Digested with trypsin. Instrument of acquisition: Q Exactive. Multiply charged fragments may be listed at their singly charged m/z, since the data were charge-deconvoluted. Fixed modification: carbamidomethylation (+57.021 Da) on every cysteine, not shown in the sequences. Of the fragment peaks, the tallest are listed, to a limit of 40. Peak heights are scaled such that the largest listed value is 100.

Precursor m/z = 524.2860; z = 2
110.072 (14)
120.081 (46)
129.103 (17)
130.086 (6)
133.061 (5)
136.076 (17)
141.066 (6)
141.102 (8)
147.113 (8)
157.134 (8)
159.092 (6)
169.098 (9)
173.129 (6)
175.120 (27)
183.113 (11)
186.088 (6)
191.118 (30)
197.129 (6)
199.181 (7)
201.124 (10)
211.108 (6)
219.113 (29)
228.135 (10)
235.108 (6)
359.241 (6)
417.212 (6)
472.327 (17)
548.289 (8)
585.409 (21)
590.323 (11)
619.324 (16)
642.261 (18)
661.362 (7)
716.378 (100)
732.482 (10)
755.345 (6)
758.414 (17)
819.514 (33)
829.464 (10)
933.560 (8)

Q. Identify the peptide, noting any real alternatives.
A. AFLPAMLER 99%

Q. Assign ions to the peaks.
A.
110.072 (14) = n/a
120.081 (46) = F immonium
129.103 (17) = n/a
130.086 (6) = n/a
133.061 (5) = n/a
136.076 (17) = n/a
141.066 (6) = n/a
141.102 (8) = int. PA-CO
147.113 (8) = n/a
157.134 (8) = n/a
159.092 (6) = n/a
169.098 (9) = int. PA
173.129 (6) = n/a
175.120 (27) = y(1)
183.113 (11) = n/a
186.088 (6) = n/a
191.118 (30) = a(2)
197.129 (6) = n/a
199.181 (7) = n/a
201.124 (10) = n/a
211.108 (6) = n/a
219.113 (29) = b(2)
228.135 (10) = n/a
235.108 (6) = n/a
359.241 (6) = n/a
417.212 (6) = n/a
472.327 (17) = n/a
548.289 (8) = y(4)
585.409 (21) = n/a
590.323 (11) = n/a
619.324 (16) = y(5)
642.261 (18) = n/a
661.362 (7) = n/a
716.378 (100) = y(6)
732.482 (10) = n/a
755.345 (6) = n/a
758.414 (17) = n/a
819.514 (33) = n/a
829.464 (10) = y(7)
933.560 (8) = n/a

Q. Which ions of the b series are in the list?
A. b2.

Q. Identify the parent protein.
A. Short-chain dehydrogenase, putative (Tb10.6k15.3880, Q38AS0), residues 170 to 178.

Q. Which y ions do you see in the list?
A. y1, y4, y5, y6 and y7.